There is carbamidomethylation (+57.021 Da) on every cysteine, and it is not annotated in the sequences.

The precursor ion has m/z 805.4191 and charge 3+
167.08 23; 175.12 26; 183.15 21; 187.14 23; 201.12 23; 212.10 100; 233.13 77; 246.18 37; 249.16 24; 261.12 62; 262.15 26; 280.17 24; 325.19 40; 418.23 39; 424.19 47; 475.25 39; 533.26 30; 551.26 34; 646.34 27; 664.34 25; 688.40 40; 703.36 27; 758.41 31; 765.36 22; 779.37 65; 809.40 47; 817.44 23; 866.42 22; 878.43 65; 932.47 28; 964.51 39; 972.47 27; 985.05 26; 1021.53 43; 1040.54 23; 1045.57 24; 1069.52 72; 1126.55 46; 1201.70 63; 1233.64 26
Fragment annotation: nothing assigned
Candidates, best first: unassigned

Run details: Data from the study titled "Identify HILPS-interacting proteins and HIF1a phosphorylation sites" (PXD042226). Material from Homo sapiens was analysed. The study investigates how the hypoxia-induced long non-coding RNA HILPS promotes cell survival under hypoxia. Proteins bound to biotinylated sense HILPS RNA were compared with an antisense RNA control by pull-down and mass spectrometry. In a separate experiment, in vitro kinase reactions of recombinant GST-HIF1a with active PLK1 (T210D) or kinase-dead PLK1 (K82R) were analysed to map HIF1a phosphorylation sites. The sample: material: in vitro kinase reaction (recombinant GST-HIF1a); treatment: kinase: PLK1 K82R (kinase-dead control). The enzyme used for digestion was trypsin. Tandem mass spectra were obtained on Q Exactive by means of HCD fragmentation.